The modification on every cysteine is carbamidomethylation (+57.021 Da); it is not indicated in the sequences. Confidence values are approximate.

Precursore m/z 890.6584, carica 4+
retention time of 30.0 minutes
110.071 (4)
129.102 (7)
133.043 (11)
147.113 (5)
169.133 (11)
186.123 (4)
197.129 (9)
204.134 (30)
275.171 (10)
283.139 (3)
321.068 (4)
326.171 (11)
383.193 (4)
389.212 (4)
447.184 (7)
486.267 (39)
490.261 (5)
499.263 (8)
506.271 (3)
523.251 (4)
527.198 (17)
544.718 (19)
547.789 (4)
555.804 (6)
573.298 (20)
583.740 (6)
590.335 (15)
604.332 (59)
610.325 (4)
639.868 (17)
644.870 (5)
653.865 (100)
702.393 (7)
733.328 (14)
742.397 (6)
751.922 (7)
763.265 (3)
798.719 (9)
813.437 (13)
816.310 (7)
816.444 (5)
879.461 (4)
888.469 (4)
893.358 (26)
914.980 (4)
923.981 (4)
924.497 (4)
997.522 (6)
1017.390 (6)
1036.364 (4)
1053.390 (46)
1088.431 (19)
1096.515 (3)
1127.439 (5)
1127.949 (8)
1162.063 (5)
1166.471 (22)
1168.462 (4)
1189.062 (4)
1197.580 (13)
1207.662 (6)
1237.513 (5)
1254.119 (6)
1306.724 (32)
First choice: PVHASLHAPSPLVPVEGSACDSNALCCCSPNAGK [99%]
Elemental formula: C147H235N45O50S4; Theoretical neutral mass: 3558.6112 Da; Intensity explained: 83%; Cleavages seen: 22 of 33; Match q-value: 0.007; Cleavage: one end was not made by the enzyme; Stretches of unproven order: P1-V2, H3-H7, P9-S10, G17-S18, A19-N23
Ion assignments:
ion	m/z
imm. H	110.071
y(1)-H2O	129.102
imm. C(cam)	133.043
y(1)	147.113
a(2)	169.133
y(2)-H2O	186.123
b(2)	197.129
y(2)	204.134
y(3)	275.171
internal PNA	283.139
internal CC	321.068
internal PVE	326.171
internal PVEG	383.193
y(4)	389.212
y(8)^2+	447.184
y(5)	486.267
b(10)-H2O^2+	490.261
b(10)^2+	499.263
y(9)^2+	527.198
b(11)^2+	547.789
y(6)	573.298
y(10)^2+	583.740
b(12)^2+	604.332
b(13)^2+	653.865
b(14)^2+	702.393
y(7)	733.328
b(7)	742.397
b(15)^2+	751.922
b(24)^3+	798.719
b(8)	813.437
b(16)^2+	816.444
b(18)-H2O^2+	879.461
b(18)^2+	888.469
y(8)	893.358
b(19)-H2O^2+	914.980
b(10)	997.522
y(9)-NH3	1036.364
y(9)	1053.390
b(23)^2+	1162.063
y(10)	1166.471
y(22)-NH3^2+	1168.462
b(24)-NH3^2+	1189.062
b(24)^2+	1197.580
b(12)	1207.662
y(11)	1237.513
b(25)^2+	1254.119
b(13)	1306.724

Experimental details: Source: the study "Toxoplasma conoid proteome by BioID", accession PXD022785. The sample is from Toxoplasma gondii RH. The study sought to identify conoid-associated proteins in Toxoplasma gondii tachyzoites by proximity biotinylation (BioID). Three apical bait proteins (SAS6L, RNG2, MORN3) were fused to the biotin ligase BirA*, and streptavidin-enriched proteins were compared with those from the untagged parental line by label-free spectral counting. The proteins had been digested by trypsin. Instrument | Q Exactive.